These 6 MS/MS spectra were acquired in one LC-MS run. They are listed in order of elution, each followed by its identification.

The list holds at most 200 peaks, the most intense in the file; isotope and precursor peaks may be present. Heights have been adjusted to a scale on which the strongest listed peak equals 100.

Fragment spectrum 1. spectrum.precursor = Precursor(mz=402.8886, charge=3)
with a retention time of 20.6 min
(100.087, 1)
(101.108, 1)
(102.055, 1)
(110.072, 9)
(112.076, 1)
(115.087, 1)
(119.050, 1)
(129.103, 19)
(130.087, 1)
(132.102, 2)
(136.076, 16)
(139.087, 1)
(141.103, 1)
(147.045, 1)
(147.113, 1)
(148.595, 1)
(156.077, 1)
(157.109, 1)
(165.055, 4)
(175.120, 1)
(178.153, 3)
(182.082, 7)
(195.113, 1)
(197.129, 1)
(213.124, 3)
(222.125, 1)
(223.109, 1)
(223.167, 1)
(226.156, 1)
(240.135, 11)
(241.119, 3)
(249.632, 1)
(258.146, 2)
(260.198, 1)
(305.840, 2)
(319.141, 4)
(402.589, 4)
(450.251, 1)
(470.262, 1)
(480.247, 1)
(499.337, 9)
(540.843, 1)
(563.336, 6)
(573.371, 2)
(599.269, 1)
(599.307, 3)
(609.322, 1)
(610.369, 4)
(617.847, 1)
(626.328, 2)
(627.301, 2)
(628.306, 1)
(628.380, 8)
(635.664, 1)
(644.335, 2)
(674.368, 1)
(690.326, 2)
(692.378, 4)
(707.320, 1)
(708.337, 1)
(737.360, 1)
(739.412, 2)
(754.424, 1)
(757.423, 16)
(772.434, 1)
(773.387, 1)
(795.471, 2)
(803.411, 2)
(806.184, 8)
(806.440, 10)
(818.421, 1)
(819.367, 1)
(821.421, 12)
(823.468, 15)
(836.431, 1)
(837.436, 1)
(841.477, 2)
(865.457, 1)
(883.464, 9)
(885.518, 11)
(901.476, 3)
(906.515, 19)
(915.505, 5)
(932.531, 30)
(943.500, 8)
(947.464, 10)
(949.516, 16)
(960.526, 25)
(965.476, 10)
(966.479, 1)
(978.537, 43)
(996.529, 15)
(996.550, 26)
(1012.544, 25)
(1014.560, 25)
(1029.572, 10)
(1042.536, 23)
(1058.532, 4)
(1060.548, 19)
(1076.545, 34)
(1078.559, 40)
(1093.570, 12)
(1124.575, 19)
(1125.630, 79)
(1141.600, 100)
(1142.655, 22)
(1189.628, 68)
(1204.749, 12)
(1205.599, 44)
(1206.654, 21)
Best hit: KEKEEM[Oxidation]RKI (confidence 0.90)
Chemical formula: C50H91N15O17S | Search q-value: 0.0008 | Protein's organism: Homo sapiens | Residues whose order the peaks leave open: M6-R7
Matched peaks: a1 (101.108), immonium E (102.055), y1 (132.102), b2-H2O (240.135), b2-NH3 (241.119), b4-NH3²⁺ (249.632), b2 (258.146), y2 (260.198), y4-CH4SO (499.337), y4 (563.336), b5-NH3 (627.301), b5-NH3 M+1 (628.306), y5-CH4SO (628.380), y5-H2O (674.368), y5 (692.378), y6-CH4SO (757.423), y6-H2O (803.411), y6 (821.421), b7-CH4SO (883.464), y7-CH4SO (885.518), b7 (947.464), y7 (949.516), y8-CH4SO (1014.560), b8-NH3 (1058.532), y8-H2O (1060.548), y8 (1078.559), precursor (1206.654)

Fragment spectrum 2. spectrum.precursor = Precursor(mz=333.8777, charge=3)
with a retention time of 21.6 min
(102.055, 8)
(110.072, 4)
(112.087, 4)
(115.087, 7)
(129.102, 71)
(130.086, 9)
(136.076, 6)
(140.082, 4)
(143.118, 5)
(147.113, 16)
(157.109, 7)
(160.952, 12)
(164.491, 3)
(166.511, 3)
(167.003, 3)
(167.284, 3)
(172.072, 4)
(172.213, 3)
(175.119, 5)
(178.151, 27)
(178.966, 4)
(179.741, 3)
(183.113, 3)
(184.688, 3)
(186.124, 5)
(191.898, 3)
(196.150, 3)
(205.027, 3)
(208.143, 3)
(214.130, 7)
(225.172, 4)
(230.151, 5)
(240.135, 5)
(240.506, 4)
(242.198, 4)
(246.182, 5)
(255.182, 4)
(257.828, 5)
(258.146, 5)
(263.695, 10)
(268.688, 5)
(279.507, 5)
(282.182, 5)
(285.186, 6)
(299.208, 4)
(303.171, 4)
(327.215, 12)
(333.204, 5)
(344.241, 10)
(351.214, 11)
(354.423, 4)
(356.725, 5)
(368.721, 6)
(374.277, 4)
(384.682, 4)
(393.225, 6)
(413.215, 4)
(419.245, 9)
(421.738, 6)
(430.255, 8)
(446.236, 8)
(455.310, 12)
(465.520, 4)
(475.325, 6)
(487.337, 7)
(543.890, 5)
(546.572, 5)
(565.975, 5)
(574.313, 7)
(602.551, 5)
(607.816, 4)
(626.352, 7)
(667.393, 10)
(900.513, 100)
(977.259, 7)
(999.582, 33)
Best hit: KVAPETKVK (confidence 0.90)
Chemical formula: C45H82N12O13 | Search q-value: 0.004 | Protein's organism: Homo sapiens | Residues whose order the peaks leave open: K1-A3, P4-E5
Matched peaks: immonium E (102.055), y1-H2O (129.102), y1-NH3 (130.086), y1 (147.113), y2 (246.182), b3-NH3 (282.182), b3 (299.208), y6²⁺ (351.214), b7-H2O²⁺ (368.721), y3 (374.277), y4 (475.325), b6 (626.352)

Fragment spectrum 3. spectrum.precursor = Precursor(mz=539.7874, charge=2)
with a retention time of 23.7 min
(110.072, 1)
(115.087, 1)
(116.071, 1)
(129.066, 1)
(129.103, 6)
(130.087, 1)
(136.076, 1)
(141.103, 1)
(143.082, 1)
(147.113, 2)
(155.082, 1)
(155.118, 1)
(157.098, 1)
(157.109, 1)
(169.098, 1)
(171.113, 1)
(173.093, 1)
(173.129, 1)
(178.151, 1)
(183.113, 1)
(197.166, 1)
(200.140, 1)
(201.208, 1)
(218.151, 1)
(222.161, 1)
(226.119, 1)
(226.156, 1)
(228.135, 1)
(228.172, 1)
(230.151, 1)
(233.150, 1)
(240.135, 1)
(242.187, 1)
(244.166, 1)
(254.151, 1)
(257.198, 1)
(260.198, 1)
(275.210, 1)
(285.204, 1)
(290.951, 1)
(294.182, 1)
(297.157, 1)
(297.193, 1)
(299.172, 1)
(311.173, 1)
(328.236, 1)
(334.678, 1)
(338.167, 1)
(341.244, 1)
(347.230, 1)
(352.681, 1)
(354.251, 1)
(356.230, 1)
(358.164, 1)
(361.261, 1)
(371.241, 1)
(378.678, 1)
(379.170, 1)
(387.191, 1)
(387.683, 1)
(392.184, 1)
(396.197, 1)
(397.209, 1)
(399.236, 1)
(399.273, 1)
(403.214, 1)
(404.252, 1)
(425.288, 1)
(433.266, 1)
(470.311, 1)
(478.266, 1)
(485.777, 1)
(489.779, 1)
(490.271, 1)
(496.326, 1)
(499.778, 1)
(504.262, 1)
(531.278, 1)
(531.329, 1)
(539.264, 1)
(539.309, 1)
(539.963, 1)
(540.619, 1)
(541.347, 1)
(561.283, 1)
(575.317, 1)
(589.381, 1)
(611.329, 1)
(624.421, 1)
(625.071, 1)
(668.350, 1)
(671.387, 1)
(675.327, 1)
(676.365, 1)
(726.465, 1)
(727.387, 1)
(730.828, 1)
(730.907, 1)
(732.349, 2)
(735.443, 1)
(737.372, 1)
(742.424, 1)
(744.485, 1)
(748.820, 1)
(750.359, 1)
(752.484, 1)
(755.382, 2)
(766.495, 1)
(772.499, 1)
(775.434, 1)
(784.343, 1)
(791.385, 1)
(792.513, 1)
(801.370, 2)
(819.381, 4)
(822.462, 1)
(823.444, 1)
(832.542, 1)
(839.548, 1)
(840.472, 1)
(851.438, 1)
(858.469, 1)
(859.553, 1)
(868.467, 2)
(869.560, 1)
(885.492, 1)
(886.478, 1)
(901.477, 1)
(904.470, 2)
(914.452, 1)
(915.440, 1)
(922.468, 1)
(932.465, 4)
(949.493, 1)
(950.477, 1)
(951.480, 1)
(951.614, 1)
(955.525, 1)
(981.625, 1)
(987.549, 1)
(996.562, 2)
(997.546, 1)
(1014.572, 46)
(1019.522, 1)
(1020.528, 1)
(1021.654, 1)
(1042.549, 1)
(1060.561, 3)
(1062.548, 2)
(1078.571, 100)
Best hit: RM[Oxidation]VTGNGSLK (confidence 0.90)
Chemical formula: C43H79N15O15S | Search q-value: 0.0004 | Protein's organism: Homo sapiens | Residues whose order the peaks leave open: none
Matched peaks: y1-H2O (129.103), y1-NH3 (130.087), y1 (147.113), y2-H2O (242.187), y2 (260.198), b6²⁺ (338.167), y3 (347.230), b7-NH3²⁺ (358.164), b3 (403.214), y4 (404.252), b4 (504.262), precursor-NH3²⁺ (531.278), b5 (561.283), y6 (575.317), b6-CH4SO (611.329), b7-CH4SO (668.350), b6 (675.327), y7 (676.365), b7 (732.349), b8-CH4SO (755.382), y8 (775.434), a8 (791.385), b8-H2O (801.370), b8 (819.381), y9-CH4SO (858.469), b9-CH4SO (868.467), a9 (904.470), b9-H2O (914.452), b9-NH3 (915.440), y9 (922.468), b9 (932.465), precursor (1078.571)

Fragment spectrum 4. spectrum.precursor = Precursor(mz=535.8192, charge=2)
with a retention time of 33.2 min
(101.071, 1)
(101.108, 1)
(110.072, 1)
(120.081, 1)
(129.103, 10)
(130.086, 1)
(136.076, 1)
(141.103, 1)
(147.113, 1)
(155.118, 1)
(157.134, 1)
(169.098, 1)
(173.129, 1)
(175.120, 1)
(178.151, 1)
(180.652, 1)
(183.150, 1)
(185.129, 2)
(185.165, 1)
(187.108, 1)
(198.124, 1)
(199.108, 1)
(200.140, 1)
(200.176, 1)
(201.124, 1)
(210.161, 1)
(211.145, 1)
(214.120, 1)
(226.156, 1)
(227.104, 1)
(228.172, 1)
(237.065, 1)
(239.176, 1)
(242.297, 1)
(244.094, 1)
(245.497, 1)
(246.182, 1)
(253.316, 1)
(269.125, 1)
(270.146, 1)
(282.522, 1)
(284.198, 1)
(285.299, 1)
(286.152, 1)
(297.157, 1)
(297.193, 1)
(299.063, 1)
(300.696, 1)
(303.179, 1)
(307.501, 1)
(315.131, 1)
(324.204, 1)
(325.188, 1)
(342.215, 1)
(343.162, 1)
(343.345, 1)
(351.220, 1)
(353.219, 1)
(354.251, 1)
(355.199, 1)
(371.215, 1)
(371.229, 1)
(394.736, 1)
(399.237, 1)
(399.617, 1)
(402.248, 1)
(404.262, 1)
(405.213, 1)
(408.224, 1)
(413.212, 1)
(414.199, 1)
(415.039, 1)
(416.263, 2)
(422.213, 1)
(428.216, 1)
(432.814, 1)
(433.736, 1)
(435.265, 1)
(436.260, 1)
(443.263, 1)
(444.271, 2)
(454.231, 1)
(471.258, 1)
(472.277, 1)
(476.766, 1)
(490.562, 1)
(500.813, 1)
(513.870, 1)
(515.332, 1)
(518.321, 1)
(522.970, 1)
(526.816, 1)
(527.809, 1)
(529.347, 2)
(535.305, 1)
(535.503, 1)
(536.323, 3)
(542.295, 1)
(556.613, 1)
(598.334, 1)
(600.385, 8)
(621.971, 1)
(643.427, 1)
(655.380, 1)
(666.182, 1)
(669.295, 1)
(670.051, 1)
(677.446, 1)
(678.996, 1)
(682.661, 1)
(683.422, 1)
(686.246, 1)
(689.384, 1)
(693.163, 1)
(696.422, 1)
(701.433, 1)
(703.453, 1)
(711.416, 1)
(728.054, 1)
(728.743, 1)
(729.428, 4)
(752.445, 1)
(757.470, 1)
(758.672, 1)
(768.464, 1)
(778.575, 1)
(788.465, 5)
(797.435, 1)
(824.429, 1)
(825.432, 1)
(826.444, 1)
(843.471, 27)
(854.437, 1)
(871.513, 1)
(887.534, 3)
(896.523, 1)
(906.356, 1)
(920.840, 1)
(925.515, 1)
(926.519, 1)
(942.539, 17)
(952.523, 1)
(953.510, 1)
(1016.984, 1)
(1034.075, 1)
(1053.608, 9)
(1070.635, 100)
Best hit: KVNEALLQR (confidence 0.99)
Chemical formula: C46H83N15O14 | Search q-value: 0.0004 | Protein's organism: Homo sapiens | Residues whose order the peaks leave open: none
Matched peaks: immonium Q (101.071), a1 (101.108), y1 (175.120), a2 (200.176), b2-H2O (210.161), b2-NH3 (211.145), b2 (228.172), y2-NH3 (286.152), y5²⁺ (300.696), y2 (303.179), int NEA (315.131), b3-H2O (324.204), b3-NH3 (325.188), b3 (342.215), int VNE (343.162), y3-NH3 (399.237), int VNEA (414.199), y3 (416.263), int NEAL (428.216), a4 (443.263), b4-NH3 (454.231), b4 (471.258), precursor-H2O²⁺ (526.816), y4 (529.347), b5 (542.295), y5 (600.385), b6 (655.380), y6-H2O (711.416), y6 (729.428), b7 (768.464), y7-NH3 (826.444), y7 (843.471), b8 (896.523), y8-NH3 (925.515), y8-NH3 M+1 (926.519), y8 (942.539), precursor (1070.635)

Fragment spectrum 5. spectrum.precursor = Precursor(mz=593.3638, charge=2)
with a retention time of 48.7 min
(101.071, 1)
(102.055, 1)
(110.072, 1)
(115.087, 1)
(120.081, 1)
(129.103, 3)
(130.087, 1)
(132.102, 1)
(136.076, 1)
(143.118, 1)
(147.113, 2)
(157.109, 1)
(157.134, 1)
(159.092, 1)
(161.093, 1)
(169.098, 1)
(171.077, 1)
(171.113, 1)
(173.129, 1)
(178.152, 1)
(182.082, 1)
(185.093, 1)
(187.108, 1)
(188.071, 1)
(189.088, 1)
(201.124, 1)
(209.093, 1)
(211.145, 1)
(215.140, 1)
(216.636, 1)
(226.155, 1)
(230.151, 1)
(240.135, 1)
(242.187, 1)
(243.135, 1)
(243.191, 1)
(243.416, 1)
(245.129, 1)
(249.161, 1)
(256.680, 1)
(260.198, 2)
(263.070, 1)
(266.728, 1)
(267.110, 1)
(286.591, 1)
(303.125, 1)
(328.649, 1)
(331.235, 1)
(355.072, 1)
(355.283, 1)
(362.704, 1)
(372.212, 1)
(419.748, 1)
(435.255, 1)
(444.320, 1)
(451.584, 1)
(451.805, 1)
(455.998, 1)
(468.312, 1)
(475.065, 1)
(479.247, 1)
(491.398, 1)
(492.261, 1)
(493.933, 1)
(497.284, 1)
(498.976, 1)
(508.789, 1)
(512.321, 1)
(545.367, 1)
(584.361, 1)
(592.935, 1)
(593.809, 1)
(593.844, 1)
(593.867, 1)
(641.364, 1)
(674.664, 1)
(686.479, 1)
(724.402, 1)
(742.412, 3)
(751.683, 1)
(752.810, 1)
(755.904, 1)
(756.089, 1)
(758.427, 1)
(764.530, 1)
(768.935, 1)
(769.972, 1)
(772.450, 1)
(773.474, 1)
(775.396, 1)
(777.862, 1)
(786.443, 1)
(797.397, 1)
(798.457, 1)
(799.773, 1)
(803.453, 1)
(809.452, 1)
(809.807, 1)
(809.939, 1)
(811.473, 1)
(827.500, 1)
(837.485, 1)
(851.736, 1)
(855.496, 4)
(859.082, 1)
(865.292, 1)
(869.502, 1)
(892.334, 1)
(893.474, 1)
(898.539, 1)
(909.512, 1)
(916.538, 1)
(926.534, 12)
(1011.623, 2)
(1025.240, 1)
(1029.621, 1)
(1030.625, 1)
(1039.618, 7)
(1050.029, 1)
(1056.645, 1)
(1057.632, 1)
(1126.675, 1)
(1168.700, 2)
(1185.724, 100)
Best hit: RIIEETLALK (confidence 0.90)
Chemical formula: C53H96N14O16 | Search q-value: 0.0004 | Protein's organism: Homo sapiens | Residues whose order the peaks leave open: none
Matched peaks: immonium E (102.055), y1-H2O (129.103), y1-NH3 (130.087), y1 (147.113), y2-H2O (242.187), y2-H2O M+1 (243.191), y2 (260.198), y3 (331.235), a3 (355.283), b6-H2O²⁺ (362.704), y4 (444.320), b4 (512.321), y5 (545.367), precursor-H2O²⁺ (584.361), b5 (641.364), b6-H2O (724.402), b6 (742.412), y7 (803.453), a7 (827.500), b7-H2O (837.485), b7 (855.496), a8 (898.539), b8-NH3 (909.512), y8 (916.538), b8 (926.534), a9 (1011.623), y9 (1029.621), y9 M+1 (1030.625), b9 (1039.618), precursor (1185.724)

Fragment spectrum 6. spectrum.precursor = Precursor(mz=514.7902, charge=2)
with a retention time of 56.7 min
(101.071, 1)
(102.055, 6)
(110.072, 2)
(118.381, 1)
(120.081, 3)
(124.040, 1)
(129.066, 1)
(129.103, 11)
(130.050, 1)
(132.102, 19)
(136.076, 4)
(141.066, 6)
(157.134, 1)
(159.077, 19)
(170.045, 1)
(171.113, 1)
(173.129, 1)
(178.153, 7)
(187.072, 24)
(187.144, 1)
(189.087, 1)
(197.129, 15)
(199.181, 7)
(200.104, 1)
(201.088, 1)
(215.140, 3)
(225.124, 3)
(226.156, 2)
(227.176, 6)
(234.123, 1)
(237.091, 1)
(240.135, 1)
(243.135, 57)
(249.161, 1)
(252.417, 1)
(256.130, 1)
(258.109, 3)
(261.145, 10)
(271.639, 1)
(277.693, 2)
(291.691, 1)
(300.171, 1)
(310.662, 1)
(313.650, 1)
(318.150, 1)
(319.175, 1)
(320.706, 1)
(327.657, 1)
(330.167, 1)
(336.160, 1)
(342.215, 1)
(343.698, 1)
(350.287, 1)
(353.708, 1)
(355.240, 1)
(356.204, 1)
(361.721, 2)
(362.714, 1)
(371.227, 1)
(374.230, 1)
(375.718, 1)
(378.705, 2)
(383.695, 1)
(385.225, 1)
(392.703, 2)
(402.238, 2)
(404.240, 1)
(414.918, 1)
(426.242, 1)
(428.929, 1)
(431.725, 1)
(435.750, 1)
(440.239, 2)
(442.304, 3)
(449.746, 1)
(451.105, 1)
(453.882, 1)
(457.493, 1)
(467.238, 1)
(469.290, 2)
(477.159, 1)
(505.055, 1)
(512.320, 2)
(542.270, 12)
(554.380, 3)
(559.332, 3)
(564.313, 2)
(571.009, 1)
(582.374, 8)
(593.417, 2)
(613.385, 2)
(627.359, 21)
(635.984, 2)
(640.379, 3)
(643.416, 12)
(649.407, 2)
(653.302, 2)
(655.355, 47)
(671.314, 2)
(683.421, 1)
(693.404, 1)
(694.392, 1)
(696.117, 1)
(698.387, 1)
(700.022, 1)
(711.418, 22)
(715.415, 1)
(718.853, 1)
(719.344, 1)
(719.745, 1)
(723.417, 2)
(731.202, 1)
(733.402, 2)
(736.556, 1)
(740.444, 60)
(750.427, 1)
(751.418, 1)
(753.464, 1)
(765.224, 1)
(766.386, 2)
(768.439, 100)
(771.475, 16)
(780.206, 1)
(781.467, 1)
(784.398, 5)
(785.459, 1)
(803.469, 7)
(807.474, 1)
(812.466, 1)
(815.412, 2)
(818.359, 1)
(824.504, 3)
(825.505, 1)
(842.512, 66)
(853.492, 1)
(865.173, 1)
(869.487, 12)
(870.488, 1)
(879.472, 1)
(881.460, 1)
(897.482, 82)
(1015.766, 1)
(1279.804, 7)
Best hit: GEAQRLIEI (confidence 0.99)
Chemical formula: C44H77N13O15 | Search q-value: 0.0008 | Protein's organism: Homo sapiens | Residues whose order the peaks leave open: G1-E2
Matched peaks: immonium Q (101.071), immonium E (102.055), y1 (132.102), a2 (159.077), b2 (187.072), int LI-CO (199.181), int AQ (200.104), int EA (201.088), int LI (227.176), y2-H2O (243.135), b3 (258.109), y2 (261.145), b5²⁺ (271.639), b6-H2O²⁺ (319.175), int AQR (356.204), y3 (374.230), b7-H2O²⁺ (375.718), b8-H2O²⁺ (440.239), int AQRL (469.290), int RLIE (512.320), b5 (542.270), a6 (627.359), y5 (643.416), b6 (655.355), a7 (740.444), b7-H2O (750.427), b7-NH3 (751.418), y6-H2O (753.464), b7 (768.439), y6 (771.475), y7-H2O (824.504), y7-H2O M+1 (825.505), y7 (842.512), a8 (869.487), a8 M+1 (870.488), b8-H2O (879.472), b8 (897.482)

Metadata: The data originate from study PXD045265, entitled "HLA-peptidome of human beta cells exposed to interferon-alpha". The analysed material came from Homo sapiens. Immunopeptidomics of the human ECN90 beta-cell line, resting or exposed to interferon-alpha, to see how the cytokine changes the HLA class I peptide repertoire. Only interferon-alpha-treated runs are present in this subset, with biological replicates split into odd and even HPLC fractions. Conditions of this sample: strain: ECN90 beta-cell line; material: pancreatic beta cells; treatment: interferon-alpha; fraction: even HPLC fractions pool. Protease: none. The instrument used was Q Exactive HF.